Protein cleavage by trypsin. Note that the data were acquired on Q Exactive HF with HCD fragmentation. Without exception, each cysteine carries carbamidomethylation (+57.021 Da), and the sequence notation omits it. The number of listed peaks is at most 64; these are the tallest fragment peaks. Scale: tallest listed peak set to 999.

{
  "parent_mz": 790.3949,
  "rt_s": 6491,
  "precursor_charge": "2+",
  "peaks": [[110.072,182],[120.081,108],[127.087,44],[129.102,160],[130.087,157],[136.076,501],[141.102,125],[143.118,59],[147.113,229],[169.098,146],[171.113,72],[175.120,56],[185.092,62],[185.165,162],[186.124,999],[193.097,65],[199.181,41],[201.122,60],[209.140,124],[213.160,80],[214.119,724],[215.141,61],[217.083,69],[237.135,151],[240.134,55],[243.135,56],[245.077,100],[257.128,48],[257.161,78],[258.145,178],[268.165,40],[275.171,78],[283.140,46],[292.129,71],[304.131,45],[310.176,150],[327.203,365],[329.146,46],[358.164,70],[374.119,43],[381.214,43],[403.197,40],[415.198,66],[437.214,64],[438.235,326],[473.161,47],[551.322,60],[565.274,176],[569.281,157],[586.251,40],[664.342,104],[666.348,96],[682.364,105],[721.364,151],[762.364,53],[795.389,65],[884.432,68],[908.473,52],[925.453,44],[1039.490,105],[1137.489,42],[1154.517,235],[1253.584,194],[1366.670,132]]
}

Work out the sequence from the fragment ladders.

With a charge of 2+, the precursor at m/z 790.3949 amounts to 1578.775 Da as a neutral molecule.

y ladder (C-terminus first), start = water + proton (19.018):
y1 147.113: +128.095 = K
y2 310.176: +163.063 = Y
y3 381.214: +71.038 = A
y4 438.235: +57.021 = G
y5 569.281: +131.046 = M
y6 682.364: +113.083 = L/I
y8 925.453: +243.089 = a gap (could be D + Q, or E + N, or G + W, in either order)
y9 1039.490: +114.037 = N
y10 1154.517: +115.027 = D
y11 1253.584: +99.067 = V
y12 1366.670: +113.086 = L/I
Interval from the last y ion to the full peptide (MH+): 213.11 = a gap (could be G + R, or N + V, in either order)

Starting from a proton (1.007), the b series reads from the N-terminus:
b2 214.119: +213.112 = a gap (could be G + R, or N + V, in either order)
b3 327.203: +113.084 = L/I

These steps get as far as [213.112 Da]LVDN[243.089 Da]LMGAYK, leaving the gaps open. Leu and Ile weigh the same, so both are written L.

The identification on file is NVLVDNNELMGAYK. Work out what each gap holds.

The gap of 213.112 is NV, calculated 213.111.
The gap of 243.089 is NE, calculated 243.086.
The whole peptide comes to 1578.771 Da, against 1578.775 measured.

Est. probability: 99%
Labelled peaks:
mz,ion
129.10,y(1)-H2O
130.09,y(1)-NH3
136.08,imm(Y)
147.11,y(1)
185.17,internal VL-CO
186.12,a(2)
213.16,internal VL
214.12,b(2)
215.14,internal EL-CO
243.14,internal EL
292.13,internal GAY
310.18,y(2)
327.20,b(3)
329.15,internal VDN
381.21,y(3)
438.24,y(4)
473.16,internal DNNE
569.28,y(5)
682.36,y(6)
925.45,y(8)
1039.49,y(9)
1137.49,y(10)-NH3
1154.52,y(10)
1253.58,y(11)
1366.67,y(12)